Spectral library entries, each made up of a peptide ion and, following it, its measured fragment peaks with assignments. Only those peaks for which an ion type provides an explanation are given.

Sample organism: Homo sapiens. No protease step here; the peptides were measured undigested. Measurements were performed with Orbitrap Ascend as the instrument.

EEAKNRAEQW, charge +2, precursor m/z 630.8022
159.092 ... 2 = imm W; 205.097 ... 2 = y1;
231.097 ... 3 = a2; 241.082 ... 2 = b2-H2O;
259.092 ... 3 = b2; 312.118 ... 1 = b3-H2O;
315.146 ... 2 = y2-H2O; 316.130 ... 2 = y2-NH3;
455.722 ... 2 = b8-H2O 2+; 528.758 ... 4 = b9 2+;
566.284 ... 2 = y9 2+; 799.410 ... 2 = b7;
803.382 ... 6 = y6; 910.445 ... 2 = b8-H2O;
928.446 ... 5 = b8; 931.480 ... 5 = y7;
1002.513 ... 20 = y8; 1038.496 ... 10 = b9-H2O;
1056.515 ... 2 = b9; 1260.598 ... 100 = precursor
Match confidence: high, 99%